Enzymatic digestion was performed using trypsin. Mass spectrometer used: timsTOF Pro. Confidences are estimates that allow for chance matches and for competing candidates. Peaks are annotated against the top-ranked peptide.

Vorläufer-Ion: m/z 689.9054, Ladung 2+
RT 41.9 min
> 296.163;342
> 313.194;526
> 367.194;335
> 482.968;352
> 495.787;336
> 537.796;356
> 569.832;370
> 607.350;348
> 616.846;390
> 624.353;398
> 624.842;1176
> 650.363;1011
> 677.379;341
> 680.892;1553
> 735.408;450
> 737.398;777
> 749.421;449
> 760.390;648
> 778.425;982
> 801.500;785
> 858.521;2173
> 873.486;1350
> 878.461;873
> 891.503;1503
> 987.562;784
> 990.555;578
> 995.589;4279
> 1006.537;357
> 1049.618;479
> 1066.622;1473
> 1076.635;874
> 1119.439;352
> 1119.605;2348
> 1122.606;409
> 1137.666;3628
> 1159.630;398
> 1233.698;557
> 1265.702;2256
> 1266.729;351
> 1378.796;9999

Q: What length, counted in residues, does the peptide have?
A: 13 residues in total.

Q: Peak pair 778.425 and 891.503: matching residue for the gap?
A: Here the gap is 113.078, a match for leucine or isoleucine (L/I) with its residue mass of 113.084.

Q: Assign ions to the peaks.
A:
- y7, 801.500
- y8 +G, 858.521
- y9 +H, 995.589
- y10 +A, 1066.622
- y11 +A, 1137.666
- y12 +Q, 1265.702
- b7, 677.379
- b8 +T, 778.425
- b9 +I, 891.503
- b10 +V, 990.555
- b10++, 495.787
- b11 +E, 1119.605
- b12++ +L, 616.846
- y10-NH3, 1049.618
- y12-H2O++, 624.353
- y12-NH3++, 624.842
- b3-NH3, 296.163
- b4-NH3, 367.194
- b8-H2O, 760.390
- b9-H2O, 873.486
- precursor-H2O++, 680.892
- precursor, 1378.796

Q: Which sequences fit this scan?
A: LQAAHGVTIVELK
Confidence: confident

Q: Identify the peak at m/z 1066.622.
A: The peak at m/z 1066.622 comes from y10, that is, the last 10 residues (AHGVTIVELK), charge 1+.